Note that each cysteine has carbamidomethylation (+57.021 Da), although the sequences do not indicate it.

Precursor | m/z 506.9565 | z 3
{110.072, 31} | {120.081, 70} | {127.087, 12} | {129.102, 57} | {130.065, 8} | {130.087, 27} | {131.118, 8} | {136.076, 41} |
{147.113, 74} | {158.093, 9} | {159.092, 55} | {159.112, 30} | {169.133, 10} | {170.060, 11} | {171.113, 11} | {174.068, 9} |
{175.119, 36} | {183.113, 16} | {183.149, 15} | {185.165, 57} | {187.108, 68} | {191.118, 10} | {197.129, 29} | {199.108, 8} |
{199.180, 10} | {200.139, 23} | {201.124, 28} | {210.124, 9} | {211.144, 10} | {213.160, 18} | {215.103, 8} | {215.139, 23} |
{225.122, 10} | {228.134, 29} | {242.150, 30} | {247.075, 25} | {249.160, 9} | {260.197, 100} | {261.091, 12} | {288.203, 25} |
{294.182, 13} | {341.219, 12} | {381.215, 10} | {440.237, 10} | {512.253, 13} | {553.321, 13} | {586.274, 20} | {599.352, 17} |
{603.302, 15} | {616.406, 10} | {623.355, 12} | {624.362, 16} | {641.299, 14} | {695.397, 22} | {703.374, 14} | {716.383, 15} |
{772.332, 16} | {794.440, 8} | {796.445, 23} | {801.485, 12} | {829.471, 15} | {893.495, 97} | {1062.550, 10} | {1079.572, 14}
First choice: LVQVWPTAALQHR
Estimated probability: 0.99
PTMs: none
Chemical formula: C70H111N21O17
Monoisotopic mass: 1517.8467 Da
Protein's organism: Spodoptera frugiperda
Observed mass: 1517.848 Da
Assigned peaks: y1 (175.119); y3 (440.237); y4 (553.321); y5 (624.362); y6 (695.397); y7 (796.445); y8 (893.495); y9 (1079.572); b2 (213.160); b3 (341.219); y1-NH3 (158.093); y9-NH3 (1062.550); a2 (185.165); immonium H (110.072); immonium W (159.092)

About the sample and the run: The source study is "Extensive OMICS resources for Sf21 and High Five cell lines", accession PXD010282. Organisms in this study: Spodoptera frugiperda and Trichoplusia ni. Sample details: strain: Sf21; material: cells; extract: tryptic peptides, high pH reversed-phase prefractionated; method: MaxQuant Andromeda peak list, HCD FTMS. The proteins had been digested by trypsin. Note that fragments of known charge are reported as if singly charged.